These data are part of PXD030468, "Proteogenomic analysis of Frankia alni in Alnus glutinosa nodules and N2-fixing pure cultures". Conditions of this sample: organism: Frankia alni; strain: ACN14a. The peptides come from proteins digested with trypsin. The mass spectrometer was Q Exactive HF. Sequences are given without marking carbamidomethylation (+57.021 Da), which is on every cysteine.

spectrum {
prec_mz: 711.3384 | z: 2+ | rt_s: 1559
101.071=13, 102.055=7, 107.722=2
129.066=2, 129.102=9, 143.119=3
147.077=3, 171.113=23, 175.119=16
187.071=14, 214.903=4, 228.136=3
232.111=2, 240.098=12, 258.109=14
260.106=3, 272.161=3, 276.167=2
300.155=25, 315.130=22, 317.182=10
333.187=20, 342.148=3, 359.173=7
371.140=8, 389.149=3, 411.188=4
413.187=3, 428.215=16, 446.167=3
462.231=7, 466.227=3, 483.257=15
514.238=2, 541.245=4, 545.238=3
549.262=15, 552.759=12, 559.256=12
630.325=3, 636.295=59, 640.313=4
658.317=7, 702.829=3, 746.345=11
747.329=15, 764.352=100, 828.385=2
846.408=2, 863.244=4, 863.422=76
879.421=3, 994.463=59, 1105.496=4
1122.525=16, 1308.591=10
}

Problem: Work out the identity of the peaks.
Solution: 175.119: y1 | 276.167: y2 | 333.187: y3 | 462.231: y4 | 549.262: y5 | 636.295: y6 | 764.352: y7 | 863.422: y8 | 994.463: y9 | 1122.525: y10 | 1308.591: y12 | 171.113: b2 | 300.155: b3 | 428.215: b4 | 559.256: b5 | 658.317: b6 | 746.345: y7-H2O | 747.329: y7-NH3 | 1105.496: y10-NH3 | 552.759: y10-H2O++ | 411.188: b4-NH3 | 541.245: b5-H2O | 640.313: b6-H2O | 143.119: a2 | 272.161: a3 | 630.325: a6 | 702.829: prec-NH3++ | 187.071: internal GE | 228.136: internal VQ | 232.111: internal QM-CO | 240.098: internal EQ-H2O | 258.109: internal EQ | 260.106: internal QM | 315.130: internal GEQ | 359.173: internal QMV | 371.140: internal EQM-H2O | 389.149: internal EQM | 446.167: internal GEQM | 101.071: immonium Q | 102.055: immonium E

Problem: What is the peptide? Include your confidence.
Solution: LGEQMVQSSEGTR
Reliability: secure, 99%
Other candidates: none in contention

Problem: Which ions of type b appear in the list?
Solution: b2, b3, b4, b5 and b6.